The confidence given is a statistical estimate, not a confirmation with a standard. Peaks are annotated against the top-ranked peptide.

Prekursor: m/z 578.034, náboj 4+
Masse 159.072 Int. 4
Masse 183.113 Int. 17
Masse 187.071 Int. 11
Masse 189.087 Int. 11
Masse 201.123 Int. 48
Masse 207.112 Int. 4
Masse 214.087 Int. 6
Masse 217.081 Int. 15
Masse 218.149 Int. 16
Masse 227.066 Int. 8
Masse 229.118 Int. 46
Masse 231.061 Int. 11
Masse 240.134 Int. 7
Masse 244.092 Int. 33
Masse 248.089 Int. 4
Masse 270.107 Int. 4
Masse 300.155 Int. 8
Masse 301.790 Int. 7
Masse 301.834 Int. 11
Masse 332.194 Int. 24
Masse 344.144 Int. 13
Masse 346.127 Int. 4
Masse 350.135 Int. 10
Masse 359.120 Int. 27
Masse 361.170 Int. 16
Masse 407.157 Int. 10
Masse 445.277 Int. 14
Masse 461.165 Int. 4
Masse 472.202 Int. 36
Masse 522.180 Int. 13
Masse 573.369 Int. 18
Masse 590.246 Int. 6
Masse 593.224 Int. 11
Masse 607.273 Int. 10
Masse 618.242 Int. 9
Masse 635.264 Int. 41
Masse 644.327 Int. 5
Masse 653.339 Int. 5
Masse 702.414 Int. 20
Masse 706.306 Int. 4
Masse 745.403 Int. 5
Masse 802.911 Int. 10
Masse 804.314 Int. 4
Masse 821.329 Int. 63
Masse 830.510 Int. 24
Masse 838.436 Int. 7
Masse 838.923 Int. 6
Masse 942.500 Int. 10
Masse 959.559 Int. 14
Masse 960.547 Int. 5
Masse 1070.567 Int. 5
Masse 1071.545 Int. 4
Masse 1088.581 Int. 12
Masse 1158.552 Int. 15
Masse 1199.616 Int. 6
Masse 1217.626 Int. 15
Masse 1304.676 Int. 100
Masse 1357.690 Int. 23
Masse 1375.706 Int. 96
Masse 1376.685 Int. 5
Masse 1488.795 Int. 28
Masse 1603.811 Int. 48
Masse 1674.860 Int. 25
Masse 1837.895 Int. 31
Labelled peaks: [(218.149, "y2 +AK"), (332.194, "y3 +N"), (445.277, "y4 +I"), (573.369, "y5 +K"), (702.414, "y6 +E"), (830.510, "y7 +K"), (959.559, "y8 +E"), (1088.581, "y9 +E"), (1217.626, "y10 +E"), (1304.676, "y11 +S"), (1375.706, "y12 +A"), (1488.795, "y13 +L"), (1603.811, "y14 +D"), (1674.860, "y15 +A"), (1837.895, "y16 +Y"), (229.118, "b2 +LD"), (344.144, "b3 +D"), (472.202, "b4 +Q"), (635.264, "b5 +Y"), (706.306, "b6 +A"), (821.329, "b7 +D"), (1070.567, "y9-H2O"), (1199.616, "y10-H2O"), (644.327, "y11-NH3²⁺"), (1357.690, "y12-H2O"), (618.242, "b5-NH3"), (804.314, "b7-NH3"), (201.123, "a2"), (607.273, "a5"), (187.071, "internal AD"), (189.087, "internal SE-CO"), (217.081, "internal SE"), (231.061, "internal DD"), (244.092, "internal DQ"), (300.155, "internal ADL"), (350.135, "internal YAD"), (359.120, "internal DDQ"), (407.157, "internal DQY"), (522.180, "internal DDQY")]
What it could be:
#1 LDDQYADLASEEEKEKINAK - very high, 99%
PTMs: none
Calculated mass: 2308.1071 Da
Explained intensity: 84%
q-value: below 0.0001
Taxon: Sordaria macrospora
Measured neutral mass: 2308.107 Da
Order not fixed by the main ion series: L1-D2, A19-K20

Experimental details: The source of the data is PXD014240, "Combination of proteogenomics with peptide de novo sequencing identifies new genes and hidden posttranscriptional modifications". Sample organism: Sordaria macrospora. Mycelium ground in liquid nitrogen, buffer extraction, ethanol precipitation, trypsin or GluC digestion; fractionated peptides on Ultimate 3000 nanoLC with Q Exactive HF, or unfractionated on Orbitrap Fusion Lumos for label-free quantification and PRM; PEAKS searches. Conditions of this sample: strain: R19027 (wild type); genotype: wild type; genome: PRJNA391581; material: mycelium; time: 7 days; medium: BMM liquid medium; method: trypsin digestion, pH 8. The peptides result from digestion with trypsin.